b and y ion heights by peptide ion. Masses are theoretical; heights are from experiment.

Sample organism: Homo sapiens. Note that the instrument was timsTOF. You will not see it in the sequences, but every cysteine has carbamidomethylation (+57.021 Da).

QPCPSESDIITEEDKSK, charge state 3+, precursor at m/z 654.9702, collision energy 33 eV
362.240 [0.444] y3
475.245 [0.358] y8(2+)
477.267 [0.351] y4
483.202 [0.280] b4
531.787 [0.295] y9(2+)
570.234 [0.340] b5
606.309 [0.228] y5
632.817 [0.556] y11(2+)
697.338 [0.381] y12(2+)
699.277 [0.179] b6
735.352 [0.351] y6
740.854 [0.175] y13(2+)
786.309 [0.157] b7
789.381 [1.000] y14(2+)
836.400 [0.728] y7
869.396 [0.504] y15(2+)
901.336 [0.243] b8
917.922 [0.209] y16(2+)
949.484 [0.321] y8
1014.420 [0.146] b9
1062.568 [0.187] y9
1127.504 [0.410] b10
1264.627 [0.265] y11

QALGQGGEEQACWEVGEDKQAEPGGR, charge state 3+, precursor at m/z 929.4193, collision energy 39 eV
200.103 [0.491] b2
313.187 [0.399] b3
370.208 [0.486] b4
386.215 [0.387] y4
479.241 [0.821] y9(2+)
498.267 [0.295] b5
515.257 [0.439] y5
555.289 [0.462] b6
572.273 [0.555] y11(2+)
686.329 [0.717] y13(2+)
714.353 [0.532] y7
779.368 [0.619] y14(2+)
859.384 [0.873] y15(2+)
870.395 [0.249] b9
894.902 [0.509] y16(2+)
1023.453 [0.225] y18(2+)
1069.491 [0.335] b11
1087.974 [0.509] y19(2+)
1136.500 [0.324] b21(2+)
1143.539 [0.237] y11
1144.995 [0.306] y21(2+)
1201.022 [0.636] b22(2+)
1209.025 [1.000] y22(2+)
1229.521 [0.335] b12
1237.536 [0.468] y23(2+)
1294.078 [0.468] y24(2+)

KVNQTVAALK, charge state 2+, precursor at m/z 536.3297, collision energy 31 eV
228.171 [0.800] b2
260.197 [0.292] y2
331.234 [0.785] y3
342.214 [0.762] b3
402.271 [0.639] y4
470.272 [0.208] b4
501.340 [0.477] y5
571.320 [0.446] b5
602.387 [0.623] y6
670.388 [0.731] b6
730.446 [0.792] y7
741.425 [0.792] b7
812.462 [1.000] b8
844.489 [0.654] y8
925.547 [0.385] b9
943.557 [0.461] y9

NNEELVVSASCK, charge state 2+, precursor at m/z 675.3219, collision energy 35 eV
229.093 [0.268] b2
307.143 [0.335] y2
358.136 [0.311] b3
394.175 [0.507] y3
465.213 [0.349] y4
487.178 [0.560] b4
552.245 [0.622] y5
600.262 [0.517] b5
651.313 [0.469] y6
699.331 [0.732] b6
750.381 [1.000] y7
798.399 [0.421] b7
863.466 [0.431] y8
992.508 [0.488] y9
1121.551 [0.258] y10

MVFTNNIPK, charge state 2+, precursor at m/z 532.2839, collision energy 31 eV
231.116 [0.305] b2
244.166 [0.164] y2
471.293 [0.242] y4
585.336 [0.230] y5
686.383 [0.223] y6
707.318 [0.219] b6
820.402 [0.193] b7
833.452 [1.000] y7
932.520 [0.364] y8

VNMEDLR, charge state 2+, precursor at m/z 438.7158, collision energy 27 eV
214.119 [0.178] b2
288.203 [0.324] y2
345.159 [0.111] b3
403.230 [0.168] y3
532.273 [0.301] y4
663.313 [1.000] y5
777.356 [0.380] y6

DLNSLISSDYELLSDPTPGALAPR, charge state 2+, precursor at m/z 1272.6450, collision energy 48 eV
272.172 [0.319] y2
343.209 [0.441] y3
430.193 [0.382] b4
456.293 [0.377] y4
543.277 [1.000] b5
656.361 [0.299] b6
681.404 [0.456] y7
879.505 [0.162] y9
945.452 [0.167] b9
994.532 [0.363] y10
1081.564 [0.534] y11
1108.516 [0.265] b10
1194.648 [0.348] y12
1237.558 [0.191] b11
1307.732 [0.132] y13
1350.642 [0.201] b12
1436.774 [0.147] y14
1550.758 [0.294] b14

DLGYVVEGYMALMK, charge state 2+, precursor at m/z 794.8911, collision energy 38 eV
286.140 [1.000] b3
449.203 [0.894] b4
548.271 [0.404] b5
813.400 [0.490] y7
833.404 [0.577] b8
942.442 [0.596] y8
1041.511 [0.539] y9

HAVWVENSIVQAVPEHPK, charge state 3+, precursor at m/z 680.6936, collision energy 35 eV
308.172 [0.233] b3
361.685 [0.735] b6(2+)
494.251 [0.471] b4
510.267 [0.386] y4
559.322 [0.593] y10(2+)
593.319 [0.328] b5
607.320 [1.000] y5
632.328 [0.598] b11(2+)
706.388 [0.328] y6
722.362 [0.175] b6
777.425 [0.281] y7
836.405 [0.667] b7
905.484 [0.254] y8
923.437 [0.344] b8
947.484 [0.286] b17(2+)
1004.552 [0.333] y9
1036.521 [0.302] b9
1135.589 [0.392] b10
1204.668 [0.259] y11
1447.754 [0.159] y13

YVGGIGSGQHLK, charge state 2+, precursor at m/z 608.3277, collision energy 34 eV
263.139 [1.000] b2
377.182 [0.184] b4
397.256 [0.544] y3
490.266 [0.331] b5
582.336 [0.485] y5
669.368 [0.188] y6
726.389 [0.770] y7
839.473 [0.218] y8
896.495 [0.280] y9
953.516 [0.460] y10
1052.585 [0.109] y11

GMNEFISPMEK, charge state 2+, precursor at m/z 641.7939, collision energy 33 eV
276.155 [0.676] y2
303.112 [0.396] b3
432.155 [0.561] b4
504.249 [0.494] y4
579.223 [0.368] b5
591.281 [1.000] y5
692.307 [0.319] b6
704.365 [0.527] y6
779.339 [0.297] b7
851.433 [0.423] y7
980.476 [0.357] y8
1094.519 [0.297] y9

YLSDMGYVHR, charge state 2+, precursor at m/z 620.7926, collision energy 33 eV
277.155 [0.881] b2
312.178 [0.484] y2
479.214 [0.444] b4
574.310 [0.444] y4
631.331 [0.556] y5
762.372 [0.238] y6
830.339 [0.611] b7
877.398 [0.571] y7
929.407 [0.707] b8
964.431 [1.000] y8
1066.466 [0.532] b9
1077.515 [0.571] y9

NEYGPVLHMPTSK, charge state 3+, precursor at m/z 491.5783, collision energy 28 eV
282.147 [0.624] y5(2+)
335.193 [0.556] y3
407.218 [1.000] y7(2+)
432.245 [0.675] y4
505.279 [0.590] y9(2+)
533.789 [0.803] y10(2+)
563.286 [0.880] y5
615.321 [0.727] y11(2+)
700.345 [0.581] y6
813.429 [0.282] y7
912.497 [0.359] y8
1009.550 [0.487] y9
1066.571 [0.598] y10
1138.535 [0.342] b10